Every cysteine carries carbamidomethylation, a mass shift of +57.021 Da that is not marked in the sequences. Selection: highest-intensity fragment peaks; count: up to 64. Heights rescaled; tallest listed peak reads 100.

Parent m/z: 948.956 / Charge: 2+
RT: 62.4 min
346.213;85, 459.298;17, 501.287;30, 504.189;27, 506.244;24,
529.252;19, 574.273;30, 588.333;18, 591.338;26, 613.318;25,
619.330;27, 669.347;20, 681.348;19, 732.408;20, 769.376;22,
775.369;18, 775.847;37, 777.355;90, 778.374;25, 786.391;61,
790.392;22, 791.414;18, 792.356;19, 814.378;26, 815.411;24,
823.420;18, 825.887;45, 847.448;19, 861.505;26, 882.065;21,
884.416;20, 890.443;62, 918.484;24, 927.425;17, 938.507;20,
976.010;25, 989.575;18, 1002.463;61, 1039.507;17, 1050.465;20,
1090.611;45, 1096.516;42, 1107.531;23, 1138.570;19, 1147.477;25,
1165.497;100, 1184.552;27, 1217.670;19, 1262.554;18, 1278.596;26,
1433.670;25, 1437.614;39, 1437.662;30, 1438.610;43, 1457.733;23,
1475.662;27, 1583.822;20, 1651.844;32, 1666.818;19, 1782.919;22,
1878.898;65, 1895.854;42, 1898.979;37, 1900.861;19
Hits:
1. FVVICLDCIDNMLER, 0.99
Chemical formula: C81H133N21O25S3
Calculated monoisotopic mass: 1895.8944 Da
Intensity explained: 30%
Bonds covered: 8 of 14
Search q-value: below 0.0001
From protein: Amidinotransferase (D1632_04125, A0A3M7LEJ5)
Protein's organism: Chryseobacterium nematophagum
Precursor neutral mass: 1895.897 Da
Order taken from the database: F1-V2, D10-R15
Ion assignments:
- 1165.497: y9
- 777.355: y6
- 346.213: b3
- 890.443: y7
- 825.887: y13²⁺
- 1438.610: y11
- 619.330: b5
- 1278.596: y10
- 1147.477: y9-H2O
- 1050.465: y8
- 732.408: b6
- 847.448: b7
- 459.298: b4

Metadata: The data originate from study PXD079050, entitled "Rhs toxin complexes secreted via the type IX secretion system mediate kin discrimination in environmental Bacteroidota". The material is from Chryseobacterium nematophagum. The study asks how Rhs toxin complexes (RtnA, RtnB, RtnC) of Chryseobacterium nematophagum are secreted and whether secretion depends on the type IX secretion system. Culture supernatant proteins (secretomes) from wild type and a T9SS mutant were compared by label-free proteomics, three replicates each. Recorded for this sample: material: culture supernatant (secreted proteins); time: overnight culture; extract: TCA precipitation. Protein cleavage by trypsin. The experiment used timsTOF HT as its mass spectrometer.